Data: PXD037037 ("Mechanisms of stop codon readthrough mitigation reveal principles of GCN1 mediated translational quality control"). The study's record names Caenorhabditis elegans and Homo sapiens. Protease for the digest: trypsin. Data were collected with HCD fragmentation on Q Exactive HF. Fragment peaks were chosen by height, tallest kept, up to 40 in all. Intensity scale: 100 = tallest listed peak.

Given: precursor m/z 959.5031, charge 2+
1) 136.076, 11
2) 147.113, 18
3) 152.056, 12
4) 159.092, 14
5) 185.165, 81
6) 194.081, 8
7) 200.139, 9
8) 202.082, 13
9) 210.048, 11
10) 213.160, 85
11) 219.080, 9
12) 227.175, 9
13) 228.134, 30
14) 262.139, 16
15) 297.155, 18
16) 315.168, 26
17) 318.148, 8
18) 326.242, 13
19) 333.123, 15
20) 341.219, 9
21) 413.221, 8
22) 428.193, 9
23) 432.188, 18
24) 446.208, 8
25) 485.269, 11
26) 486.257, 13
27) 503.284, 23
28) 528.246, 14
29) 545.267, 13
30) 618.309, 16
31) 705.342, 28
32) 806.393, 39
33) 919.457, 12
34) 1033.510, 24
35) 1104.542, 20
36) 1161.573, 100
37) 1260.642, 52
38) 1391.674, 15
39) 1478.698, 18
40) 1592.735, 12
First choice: VILNSMVGANITSDQLDK
Posterior probability: 99%
Formula: C81H140N22O29S
Mass error: +2.0 ppm
Backbone bonds with an ion: 15 of 17
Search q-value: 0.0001
Peak annotations:
mz,ion
147.113,y(1)
185.165,a(2)
200.139,int(LN-CO)
202.082,int(NS)
213.160,b(2)
219.080,int(SM)
227.175,int(IL)
228.134,int(LN)
262.139,y(2)
297.155,int(LNS-H2O)
315.168,int(LNS)
318.148,int(SMV)
326.242,b(3)
333.123,int(NSM)
341.219,int(ILN)
432.188,int(NSMV)
446.208,int(LNSM)
485.269,y(4)-H2O
486.257,y(4)-NH3
503.284,y(4)
618.309,y(5)
705.342,y(6)
806.393,y(7)
919.457,y(8)
1033.510,y(9)
1104.542,y(10)
1161.573,y(11)
1260.642,y(12)
1391.674,y(13)
1478.698,y(14)
1592.735,y(15)